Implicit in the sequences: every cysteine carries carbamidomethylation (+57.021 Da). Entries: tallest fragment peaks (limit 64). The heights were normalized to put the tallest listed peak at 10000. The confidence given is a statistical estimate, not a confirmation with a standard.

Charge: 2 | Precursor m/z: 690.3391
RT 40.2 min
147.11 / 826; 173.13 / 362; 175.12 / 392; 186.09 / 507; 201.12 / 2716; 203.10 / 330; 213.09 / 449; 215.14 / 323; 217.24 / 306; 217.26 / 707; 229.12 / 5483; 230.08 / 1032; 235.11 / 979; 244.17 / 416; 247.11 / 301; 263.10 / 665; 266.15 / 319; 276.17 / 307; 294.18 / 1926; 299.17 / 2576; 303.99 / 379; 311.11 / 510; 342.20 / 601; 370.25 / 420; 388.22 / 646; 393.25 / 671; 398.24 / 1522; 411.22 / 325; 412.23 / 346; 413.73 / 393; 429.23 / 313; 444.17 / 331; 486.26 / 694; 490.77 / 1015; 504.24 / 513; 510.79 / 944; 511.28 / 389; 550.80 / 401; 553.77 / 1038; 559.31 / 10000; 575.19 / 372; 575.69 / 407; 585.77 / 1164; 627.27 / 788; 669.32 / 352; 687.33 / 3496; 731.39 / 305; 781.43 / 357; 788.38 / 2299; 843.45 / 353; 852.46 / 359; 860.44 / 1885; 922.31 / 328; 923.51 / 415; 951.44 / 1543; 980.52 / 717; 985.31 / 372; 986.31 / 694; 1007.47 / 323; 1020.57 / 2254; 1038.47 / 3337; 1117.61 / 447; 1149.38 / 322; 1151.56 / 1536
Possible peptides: {"VEISYTPSDGSPK": "99%"}
Mods: none
Elemental formula: C60H94N14O23
Calculated mass: 1378.6616 Da
Mass error: +1.5 ppm
Share of listed intensity explained: 36%
Bonds covered: 8 of 12
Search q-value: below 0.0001
Source protein: Isocitrate dehydrogenase [NADP] cytoplasmic (IDH1, Q9XSG3)
Location: 152-164
Residues the ladder does not order: V1-E2, P7-D9, G10-S11
Assignments:
b2+: 229.12
y7+: 687.33
y10+: 1038.47
a2+: 201.12
y8+: 788.38
y9+: 951.44
y11+: 1151.56
y1+: 147.11
y4+: 388.22
b3+: 342.20
y2+: 244.17
y7-H2O+: 669.32
int(PSDGS): 444.17
b4-H2O+: 411.22
b4+: 429.23

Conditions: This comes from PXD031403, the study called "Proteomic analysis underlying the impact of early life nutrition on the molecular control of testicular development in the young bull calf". The sample material stems from Bos taurus. Experimental condition: material: testes parenchyma. The enzyme used for digestion was trypsin. Setup: Q Exactive, HCD.